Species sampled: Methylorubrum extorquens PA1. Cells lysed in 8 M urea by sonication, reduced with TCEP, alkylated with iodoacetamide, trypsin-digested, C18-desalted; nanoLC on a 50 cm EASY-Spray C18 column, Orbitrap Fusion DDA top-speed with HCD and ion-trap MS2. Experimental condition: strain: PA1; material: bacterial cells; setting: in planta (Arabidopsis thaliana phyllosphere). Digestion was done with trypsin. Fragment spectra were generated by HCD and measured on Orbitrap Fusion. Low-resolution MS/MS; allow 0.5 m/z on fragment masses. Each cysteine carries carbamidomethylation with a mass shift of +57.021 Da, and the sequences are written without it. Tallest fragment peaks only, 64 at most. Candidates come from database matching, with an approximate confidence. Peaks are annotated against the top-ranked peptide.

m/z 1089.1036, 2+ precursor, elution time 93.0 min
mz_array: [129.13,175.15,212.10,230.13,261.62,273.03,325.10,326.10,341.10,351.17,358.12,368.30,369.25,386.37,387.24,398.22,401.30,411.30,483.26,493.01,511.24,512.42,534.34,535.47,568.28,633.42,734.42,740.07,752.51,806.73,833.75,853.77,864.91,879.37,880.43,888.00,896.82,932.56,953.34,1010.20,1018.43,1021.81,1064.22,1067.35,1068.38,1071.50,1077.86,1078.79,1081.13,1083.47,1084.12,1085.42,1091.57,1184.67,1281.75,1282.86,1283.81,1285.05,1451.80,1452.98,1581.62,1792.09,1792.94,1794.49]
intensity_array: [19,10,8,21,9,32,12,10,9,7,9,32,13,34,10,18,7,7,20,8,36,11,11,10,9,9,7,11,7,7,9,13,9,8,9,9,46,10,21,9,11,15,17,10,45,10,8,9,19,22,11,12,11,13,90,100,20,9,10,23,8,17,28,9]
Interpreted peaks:
m/z 1281.75: y11+
m/z 896.82: y16++ or b8+
m/z 511.24: y9++
m/z 386.37: b3+
m/z 368.30: b3-H2O+
m/z 273.03: b2+
m/z 953.34: y17++
m/z 483.26: b4+
m/z 1792.09: y16+
m/z 1021.81: y9+
m/z 1184.67: y10+
m/z 534.34: y4+
m/z 1451.80: y13+
m/z 175.15: y1+
m/z 833.75: y7+
m/z 633.42: y5+
m/z 358.12: a3+
m/z 879.37: b8-NH3+
Assignment: [Carbamyl]-TKLPNEGLPYTSTVVFLVR, 0.40; anything else, 0.60
Measured neutral mass: 2176.193 Da